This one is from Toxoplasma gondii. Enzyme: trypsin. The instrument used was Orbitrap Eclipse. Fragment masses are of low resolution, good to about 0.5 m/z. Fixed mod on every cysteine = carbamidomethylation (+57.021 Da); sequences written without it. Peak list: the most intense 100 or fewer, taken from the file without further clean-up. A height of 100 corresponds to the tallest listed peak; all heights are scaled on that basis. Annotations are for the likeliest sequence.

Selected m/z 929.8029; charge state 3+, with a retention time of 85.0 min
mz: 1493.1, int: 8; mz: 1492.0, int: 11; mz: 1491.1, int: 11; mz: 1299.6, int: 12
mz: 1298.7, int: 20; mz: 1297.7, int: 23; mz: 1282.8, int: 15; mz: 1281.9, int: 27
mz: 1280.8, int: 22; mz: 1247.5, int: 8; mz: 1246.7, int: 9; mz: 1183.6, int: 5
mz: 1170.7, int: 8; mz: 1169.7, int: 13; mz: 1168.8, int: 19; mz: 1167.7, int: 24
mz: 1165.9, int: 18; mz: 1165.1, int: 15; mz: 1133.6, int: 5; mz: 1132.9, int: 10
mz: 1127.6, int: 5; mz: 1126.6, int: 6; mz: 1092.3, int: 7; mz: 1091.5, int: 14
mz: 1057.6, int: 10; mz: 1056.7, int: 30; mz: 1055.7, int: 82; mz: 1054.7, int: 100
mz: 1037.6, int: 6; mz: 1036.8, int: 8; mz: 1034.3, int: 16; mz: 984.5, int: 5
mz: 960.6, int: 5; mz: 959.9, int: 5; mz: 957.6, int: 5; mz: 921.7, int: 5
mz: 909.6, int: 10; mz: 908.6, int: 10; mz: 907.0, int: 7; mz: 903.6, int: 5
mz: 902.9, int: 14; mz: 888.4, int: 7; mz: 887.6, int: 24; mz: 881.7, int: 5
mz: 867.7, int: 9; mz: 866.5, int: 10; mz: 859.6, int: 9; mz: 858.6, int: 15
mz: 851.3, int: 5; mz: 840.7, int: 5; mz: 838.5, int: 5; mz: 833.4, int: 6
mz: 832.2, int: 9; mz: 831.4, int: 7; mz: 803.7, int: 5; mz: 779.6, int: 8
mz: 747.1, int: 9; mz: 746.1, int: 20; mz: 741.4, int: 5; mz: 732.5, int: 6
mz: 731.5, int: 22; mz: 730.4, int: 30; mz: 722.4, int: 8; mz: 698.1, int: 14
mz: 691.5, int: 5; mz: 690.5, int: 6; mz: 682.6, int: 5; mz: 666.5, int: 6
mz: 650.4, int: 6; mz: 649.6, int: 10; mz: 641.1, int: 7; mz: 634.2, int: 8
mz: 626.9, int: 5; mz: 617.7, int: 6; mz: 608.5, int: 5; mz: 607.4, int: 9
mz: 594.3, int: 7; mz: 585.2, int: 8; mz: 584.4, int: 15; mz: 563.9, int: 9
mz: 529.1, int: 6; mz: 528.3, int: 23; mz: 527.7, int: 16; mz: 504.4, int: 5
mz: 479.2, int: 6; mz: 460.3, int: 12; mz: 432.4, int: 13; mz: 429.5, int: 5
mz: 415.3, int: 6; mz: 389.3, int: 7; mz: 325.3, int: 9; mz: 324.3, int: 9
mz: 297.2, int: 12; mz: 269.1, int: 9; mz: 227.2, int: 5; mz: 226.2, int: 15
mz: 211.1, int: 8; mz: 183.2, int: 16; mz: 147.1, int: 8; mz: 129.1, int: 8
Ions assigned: b2 129.1, y1 147.1, b3 226.2, b4 297.2, y3 389.3, b5 460.3, y4 504.4, b11^2 563.9, y10^2 584.4, b6 607.4, b13^2 649.6, b14^2 698.1, b7 722.4, y6 730.4, y13^2 746.1, y7 or b17-H2O^2 858.6, y24^3 887.6, y17^2 902.9, y8 957.6, b9 984.5, y9 1054.7, y9 M+1 1055.7, y20^2 1091.5, b11 1126.6, b11 M+1 1127.6, b22-H2O^2 1133.6, y21^2 1165.1, y10 1167.7, y10 M+1 1168.8, b12 1183.6, y11 1280.8, y23^2 1281.9, b13 1297.7, b13 M+1 1298.7, y13 1491.1, y13 M+1 1492.0
Peptide candidates:
  AGPAYM[Oxidation]DFDAAGNPILIPVKPEDLEK [99%]
Bond coverage: 19 of 25; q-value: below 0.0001; Taxon: Toxoplasma gondii